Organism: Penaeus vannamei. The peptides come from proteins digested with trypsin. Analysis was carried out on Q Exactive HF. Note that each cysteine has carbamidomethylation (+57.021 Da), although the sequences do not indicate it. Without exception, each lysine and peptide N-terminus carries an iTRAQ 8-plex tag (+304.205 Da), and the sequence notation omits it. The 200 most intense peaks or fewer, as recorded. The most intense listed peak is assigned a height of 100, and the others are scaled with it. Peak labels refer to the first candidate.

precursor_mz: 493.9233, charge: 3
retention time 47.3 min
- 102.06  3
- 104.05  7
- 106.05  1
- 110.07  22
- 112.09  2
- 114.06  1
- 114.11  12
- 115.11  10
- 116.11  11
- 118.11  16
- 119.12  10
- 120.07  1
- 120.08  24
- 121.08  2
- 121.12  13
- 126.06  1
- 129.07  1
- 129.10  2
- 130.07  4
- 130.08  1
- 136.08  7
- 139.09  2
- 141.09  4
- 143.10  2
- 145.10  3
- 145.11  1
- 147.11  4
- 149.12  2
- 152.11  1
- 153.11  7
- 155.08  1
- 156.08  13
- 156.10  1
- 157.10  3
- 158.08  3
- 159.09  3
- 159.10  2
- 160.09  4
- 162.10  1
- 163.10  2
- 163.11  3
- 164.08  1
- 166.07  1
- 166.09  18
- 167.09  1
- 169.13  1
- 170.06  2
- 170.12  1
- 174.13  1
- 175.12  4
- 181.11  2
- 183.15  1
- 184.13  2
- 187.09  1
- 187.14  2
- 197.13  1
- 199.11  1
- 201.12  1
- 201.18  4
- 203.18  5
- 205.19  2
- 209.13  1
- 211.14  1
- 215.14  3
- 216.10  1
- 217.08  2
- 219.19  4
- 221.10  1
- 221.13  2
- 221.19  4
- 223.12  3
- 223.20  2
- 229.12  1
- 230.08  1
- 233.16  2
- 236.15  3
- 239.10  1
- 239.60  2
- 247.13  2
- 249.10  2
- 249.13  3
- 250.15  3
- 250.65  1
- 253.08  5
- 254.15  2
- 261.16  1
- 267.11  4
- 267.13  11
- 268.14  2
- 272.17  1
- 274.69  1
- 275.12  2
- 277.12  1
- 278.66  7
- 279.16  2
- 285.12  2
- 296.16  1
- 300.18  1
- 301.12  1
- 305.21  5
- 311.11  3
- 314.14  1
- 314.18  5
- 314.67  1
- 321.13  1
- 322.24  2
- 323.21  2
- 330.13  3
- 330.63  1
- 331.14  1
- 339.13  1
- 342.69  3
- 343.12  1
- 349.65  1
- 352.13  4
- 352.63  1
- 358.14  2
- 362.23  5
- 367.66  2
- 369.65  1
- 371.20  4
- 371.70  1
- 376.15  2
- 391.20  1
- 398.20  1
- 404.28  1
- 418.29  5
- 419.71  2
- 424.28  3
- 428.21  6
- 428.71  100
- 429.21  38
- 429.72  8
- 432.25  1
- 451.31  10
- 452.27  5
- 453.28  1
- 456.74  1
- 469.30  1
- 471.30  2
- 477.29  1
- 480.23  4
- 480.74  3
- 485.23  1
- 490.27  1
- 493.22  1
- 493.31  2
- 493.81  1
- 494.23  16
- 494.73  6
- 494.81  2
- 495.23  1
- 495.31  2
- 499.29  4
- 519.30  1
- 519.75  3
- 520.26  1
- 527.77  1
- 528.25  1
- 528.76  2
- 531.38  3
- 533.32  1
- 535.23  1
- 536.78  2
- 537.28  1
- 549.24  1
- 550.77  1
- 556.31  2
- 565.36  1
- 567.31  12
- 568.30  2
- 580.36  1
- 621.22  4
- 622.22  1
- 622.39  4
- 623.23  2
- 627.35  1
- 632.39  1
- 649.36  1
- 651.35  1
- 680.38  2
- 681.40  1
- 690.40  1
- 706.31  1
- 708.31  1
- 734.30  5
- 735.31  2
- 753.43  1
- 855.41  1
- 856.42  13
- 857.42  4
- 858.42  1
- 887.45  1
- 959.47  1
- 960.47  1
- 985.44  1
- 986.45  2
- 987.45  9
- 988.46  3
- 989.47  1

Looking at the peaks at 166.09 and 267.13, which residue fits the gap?
Between the peaks lies a gap of 101.04, matching threonine (T), for which the residue mass is 101.05.

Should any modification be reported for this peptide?
No reportable modification.

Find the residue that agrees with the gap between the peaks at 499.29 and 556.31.
A difference of 57.02 is observed; it matches glycine (G), residue mass 57.02.

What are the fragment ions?
166.09 = y(1), 267.13 = y(2), 362.23 = b(1), 499.29 = b(2), 250.15 = b(2)++, 556.31 = b(3), 278.66 = b(3)++, 627.35 = b(4), 314.18 = b(4)++, 342.69 = b(5)++, 371.20 = b(6)++, 856.42 = b(7), 428.71 = b(7)++, 987.45 = b(8), 550.77 = b(9)++, 419.71 = b(7)-H2O++, 485.23 = b(8)-H2O++, 471.30 = a(2), 959.47 = a(8), 129.07 = internal GA, 187.14 = internal LT-CO, 197.13 = internal LT-H2O, 215.14 = internal LT, 230.08 = internal GGD, 104.05 = immonium M, 110.07 = immonium H, 305.21 = intact tag, 114.11 = reporter ion, 115.11 = reporter ion, 116.11 = reporter ion, 118.11 = reporter ion, 119.12 = reporter ion, 121.12 = reporter ion, 167.09 = y(1) isotope, 250.65 = b(2)++ isotope, 268.14 = y(2) isotope, 279.16 = b(3)++ isotope, 371.70 = b(6)++ isotope, 429.21 = b(7)++ isotope, 429.72 = b(7)++ 2nd isotope, 857.42 = b(7) isotope, 858.42 = b(7) 2nd isotope, 960.47 = a(8) isotope, 988.46 = b(8) isotope, 989.47 = b(8) 2nd isotope

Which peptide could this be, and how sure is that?
GHGAGGDMILTF, probability 0.99

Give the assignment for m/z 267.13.
Ion y(2) is the peak at m/z 267.13: the last 2 residues (TF), charge 1+.